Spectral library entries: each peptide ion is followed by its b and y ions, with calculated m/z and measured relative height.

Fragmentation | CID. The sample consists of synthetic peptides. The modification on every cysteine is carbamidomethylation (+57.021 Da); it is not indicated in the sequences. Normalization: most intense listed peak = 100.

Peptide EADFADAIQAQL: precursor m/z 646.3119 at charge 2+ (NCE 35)
201.087 | 1 (b2)
260.160 | 6 (y2)
316.114 | 3 (b3)
331.198 | 11 (y3)
459.256 | 73 (y4)
463.182 | 5 (b4)
534.219 | 15 (b5)
572.340 | 38 (y5)
720.284 | 28 (b7)
758.404 | 14 (y7)
829.441 | 7 (y8)
833.368 | 100 (b8)
961.426 | 35 (b9)
976.510 | 5 (y9)
1032.463 | 18 (b10)
1160.522 | 10 (b11)
1162.574 | 1 (y11)

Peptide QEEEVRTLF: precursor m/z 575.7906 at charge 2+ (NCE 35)
166.086 | 14 (y1)
258.108 | 12 (b2)
279.170 | 10 (y2)
380.218 | 5 (y3)
382.719 | 2 (y6²⁺)
386.185 | 2 (b6²⁺)
387.151 | 7 (b3)
436.709 | 9 (b7²⁺)
447.240 | 4 (y7²⁺)
493.251 | 86 (b8²⁺)
511.761 | 2 (y8²⁺)
516.194 | 7 (b4)
536.319 | 100 (y4)
615.262 | 7 (b5)
635.388 | 47 (y5)
764.430 | 21 (y6)
771.363 | 10 (b6)
872.411 | 6 (b7)
893.473 | 34 (y7)
985.495 | 11 (b8)
1022.515 | 2 (y8)

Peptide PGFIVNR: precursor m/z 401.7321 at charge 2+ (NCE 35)
155.081 | 40 (b2)
175.119 | 25 (y1)
251.161 | 1 (y4²⁺)
289.162 | 20 (y2)
302.150 | 59 (b3)
324.695 | 5 (y5²⁺)
353.206 | 2 (y6²⁺)
388.230 | 100 (y3)
415.234 | 19 (b4)
501.314 | 80 (y4)
514.302 | 16 (b5)
628.345 | 2 (b6)
648.383 | 71 (y5)
705.404 | 75 (y6)

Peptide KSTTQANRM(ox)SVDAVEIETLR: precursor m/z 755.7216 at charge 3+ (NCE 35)
288.203 | 2 (y2)
389.251 | 11 (y3)
418.230 | 2 (b4)
430.248 | 2 (y7²⁺)
444.238 | 2 (b8²⁺)
465.766 | 2 (y8²⁺)
517.756 | 4 (b9²⁺)
518.293 | 12 (y4)
546.288 | 3 (b5)
561.272 | 4 (b10²⁺)
572.814 | 2 (y10²⁺)
610.806 | 19 (b11²⁺)
616.330 | 2 (y11²⁺)
617.325 | 3 (b6)
631.377 | 27 (y5)
668.320 | 42 (b12²⁺)
689.848 | 3 (y12²⁺)
703.838 | 16 (b13²⁺)
731.368 | 6 (b7)
760.420 | 13 (y6)
767.898 | 2 (y13²⁺)
817.894 | 11 (b15²⁺)
824.920 | 5 (y14²⁺)
859.488 | 16 (y7)
860.438 | 24 (y15²⁺)
874.436 | 7 (b16²⁺)
887.469 | 3 (b8)
924.468 | 7 (y16²⁺)
930.525 | 49 (y8)
938.957 | 8 (b17²⁺)
974.991 | 13 (y17²⁺)
989.481 | 4 (b18²⁺)
1025.515 | 37 (y18²⁺)
1045.552 | 30 (y9)
1069.031 | 100 (y19²⁺)
1121.537 | 1 (b10)
1144.621 | 5 (y10)
1231.653 | 2 (y11)
1335.632 | 2 (b12)
1378.688 | 2 (y12)

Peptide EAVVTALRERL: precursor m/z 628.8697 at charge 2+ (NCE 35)
201.087 | 12 (b2)
288.203 | 8 (y2)
300.155 | 20 (b3)
343.719 | 7 (y5²⁺)
399.224 | 67 (b4)
417.246 | 4 (y3)
429.761 | 1 (y7²⁺)
479.296 | 6 (y8²⁺)
485.272 | 3 (b9²⁺)
500.271 | 6 (b5)
528.830 | 7 (y9²⁺)
563.322 | 62 (b10²⁺)
564.348 | 25 (y10²⁺)
571.309 | 35 (b6)
573.347 | 100 (y4)
684.393 | 2 (b7)
686.431 | 3 (y5)
757.468 | 2 (y6)
840.494 | 5 (b8)
858.516 | 5 (y7)
957.584 | 2 (y8)
969.536 | 14 (b9)
1127.690 | 2 (y10)

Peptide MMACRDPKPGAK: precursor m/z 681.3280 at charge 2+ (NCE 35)
372.224 | 18 (y4)
597.372 | 76 (y6)
608.275 | 2 (b11²⁺)
650.257 | 2 (b5)
765.284 | 100 (b6)
990.432 | 12 (b8)

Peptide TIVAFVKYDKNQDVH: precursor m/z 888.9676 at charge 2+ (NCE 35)
255.145 | 7 (y2)
314.207 | 11 (b3)
370.172 | 8 (y3)
385.245 | 11 (b4)
461.773 | 1 (b8²⁺)
498.231 | 5 (y4)
519.287 | 1 (b9²⁺)
532.313 | 21 (b5)
573.781 | 3 (y9²⁺)
583.334 | 1 (b10²⁺)
612.274 | 26 (y5)
623.315 | 5 (y10²⁺)
631.381 | 24 (b6)
640.356 | 1 (b11²⁺)
696.849 | 29 (y11²⁺)
704.385 | 18 (b12²⁺)
732.367 | 39 (y12²⁺)
740.369 | 73 (y6)
759.476 | 8 (b7)
761.899 | 27 (b13²⁺)
781.902 | 58 (y13²⁺)
811.433 | 59 (b14²⁺)
838.444 | 5 (y14²⁺)
855.396 | 35 (y7)
922.540 | 26 (b8)
1018.459 | 100 (y8)
1037.567 | 71 (b9)
1146.554 | 78 (y9)
1165.662 | 24 (b10)
1245.622 | 36 (y10)
1279.704 | 7 (b11)
1392.691 | 19 (y11)
1407.763 | 25 (b12)
1463.728 | 10 (y12)
1522.790 | 67 (b13)
1562.796 | 4 (y13)
1621.858 | 72 (b14)

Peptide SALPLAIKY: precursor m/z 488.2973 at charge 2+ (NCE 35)
159.076 | 3 (b2)
182.081 | 10 (y1)
272.160 | 18 (b3)
310.176 | 96 (y2)
352.721 | 12 (y6²⁺)
397.760 | 8 (b8²⁺)
409.263 | 20 (y7²⁺)
423.260 | 3 (y3)
482.297 | 1 (b5)
553.334 | 6 (b6)
666.419 | 100 (b7)
704.434 | 56 (y6)
794.513 | 20 (b8)
817.518 | 9 (y7)

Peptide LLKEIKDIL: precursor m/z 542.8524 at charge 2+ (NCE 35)
227.175 | 36 (b2)
242.660 | 5 (b4²⁺)
245.186 | 1 (y2)
301.200 | 1 (y5²⁺)
355.270 | 2 (b3)
365.721 | 5 (y6²⁺)
420.763 | 100 (b7²⁺)
429.768 | 40 (y7²⁺)
477.305 | 3 (b8²⁺)
484.313 | 4 (b4)
486.310 | 78 (y8²⁺)
488.308 | 19 (y4)
597.397 | 6 (b5)
601.392 | 1 (y5)
725.492 | 2 (b6)
730.435 | 18 (y6)
840.519 | 15 (b7)
858.529 | 98 (y7)
971.614 | 4 (y8)

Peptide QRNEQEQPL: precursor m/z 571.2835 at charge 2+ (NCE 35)
229.155 | 67 (y2)
285.167 | 1 (b2)
357.213 | 4 (y3)
457.210 | 11 (b7²⁺)
486.256 | 2 (y4)
505.736 | 7 (b8²⁺)
528.253 | 2 (b4)
614.314 | 1 (y5)
656.311 | 5 (b5)
785.354 | 10 (b6)
857.400 | 1 (y7)
913.412 | 100 (b7)

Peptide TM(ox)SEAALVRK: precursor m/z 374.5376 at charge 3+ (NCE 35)
147.113 | 2 (y1)
201.645 | 1 (y3²⁺)
249.090 | 8 (b2)
258.187 | 6 (y4²⁺)
293.705 | 3 (y5²⁺)
303.214 | 3 (y2)
329.224 | 10 (y6²⁺)
336.122 | 1 (b3)
393.745 | 2 (y7²⁺)
402.282 | 13 (y3)
437.261 | 100 (y8²⁺)
465.165 | 2 (b4)
488.250 | 3 (b9²⁺)
510.779 | 19 (y9²⁺)
515.366 | 8 (y4)
536.202 | 3 (b5)
586.404 | 2 (y5)
607.239 | 3 (b6)
657.441 | 2 (y6)

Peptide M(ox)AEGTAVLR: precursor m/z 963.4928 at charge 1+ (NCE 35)
458.309 | 5 (y4)
559.356 | 3 (y5)
577.229 | 3 (b6)
616.378 | 100 (y6)
676.297 | 2 (b7)
745.420 | 5 (y7)
789.381 | 3 (b8)
816.457 | 6 (y8)

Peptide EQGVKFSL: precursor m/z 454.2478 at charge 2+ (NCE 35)
132.102 | 5 (y1)
219.134 | 11 (y2)
258.108 | 5 (b2)
297.186 | 5 (y5²⁺)
325.697 | 1 (y6²⁺)
366.202 | 13 (y3)
388.701 | 4 (b7²⁺)
389.727 | 3 (y7²⁺)
414.198 | 3 (b4)
494.297 | 100 (y4)
593.366 | 2 (y5)
650.387 | 29 (y6)
776.394 | 3 (b7)

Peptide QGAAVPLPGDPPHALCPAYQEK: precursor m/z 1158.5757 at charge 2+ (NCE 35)
427.230 | 1 (b5)
567.277 | 2 (y4)
619.320 | 1 (b13²⁺)
637.367 | 2 (b7)
638.314 | 1 (y5)
705.845 | 20 (y12²⁺)
735.367 | 5 (y6)
840.396 | 13 (y15²⁺)
895.398 | 4 (y7)
896.938 | 1 (y16²⁺)
906.468 | 17 (b10)
945.464 | 35 (y17²⁺)
994.999 | 3 (y18²⁺)
1008.482 | 2 (y8)
1030.517 | 2 (y19²⁺)
1066.036 | 4 (y20²⁺)
1079.519 | 5 (y9)
1085.523 | 2 (b21²⁺)
1094.546 | 6 (y21²⁺)
1216.578 | 5 (y10)
1237.632 | 5 (b13)
1313.631 | 1 (y11)
1410.683 | 100 (y12)
1421.754 | 1 (b15)
1581.784 | 1 (b16)
1679.785 | 13 (y15)
1889.921 | 9 (y17)